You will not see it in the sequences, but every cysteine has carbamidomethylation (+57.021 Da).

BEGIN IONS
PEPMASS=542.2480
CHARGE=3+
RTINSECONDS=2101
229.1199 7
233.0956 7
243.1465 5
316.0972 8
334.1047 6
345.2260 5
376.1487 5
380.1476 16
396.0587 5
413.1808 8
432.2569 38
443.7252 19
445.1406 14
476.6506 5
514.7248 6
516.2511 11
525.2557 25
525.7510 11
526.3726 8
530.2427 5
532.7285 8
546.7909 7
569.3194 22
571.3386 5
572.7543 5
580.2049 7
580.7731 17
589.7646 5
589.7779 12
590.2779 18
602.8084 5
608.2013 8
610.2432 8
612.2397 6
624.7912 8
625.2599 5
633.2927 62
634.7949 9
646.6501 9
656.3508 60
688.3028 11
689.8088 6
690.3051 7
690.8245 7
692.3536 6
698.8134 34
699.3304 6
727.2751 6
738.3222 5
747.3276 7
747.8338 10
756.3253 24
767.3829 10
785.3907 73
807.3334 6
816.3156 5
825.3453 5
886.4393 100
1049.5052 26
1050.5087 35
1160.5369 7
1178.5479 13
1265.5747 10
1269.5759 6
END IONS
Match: IDMSEYTESHSVAR (secure)
Calculated mass: 1623.7199 Da
Precursor mass error: +1.4 ppm
Share of listed intensity explained: 69%
Neutral mass: 1623.722 Da
Order not fixed by the main ion series: V12-R14
Assignments:
y3	345.2260
y4	432.2569
y5	569.3194
y6	656.3508
y7	785.3907
y8	886.4393
y8^2	443.7252
y9	1049.5052
y9^2	525.2557
y10	1178.5479
y10^2	589.7779
y11	1265.5747
y11^2	633.2927
y12^2	698.8134
y13^2	756.3253
b2	229.1199
y7-H2O	767.3829
y9-H2O^2	516.2511
y10-H2O	1160.5369
y10-H2O^2	580.7731
y12-H2O^2	689.8088
y13-H2O^2	747.3276
SEY internal	380.1476
y10^2+i	590.2779
y12-H2O^2+i	690.3051
y13-H2O^2+i	747.8338

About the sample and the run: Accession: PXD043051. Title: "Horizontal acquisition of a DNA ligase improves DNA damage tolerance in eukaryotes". Taxon: Adineta vaga. Experimental condition: material: whole animal soluble protein extract. The digest was prepared with trypsin. Instrument = timsTOF Pro.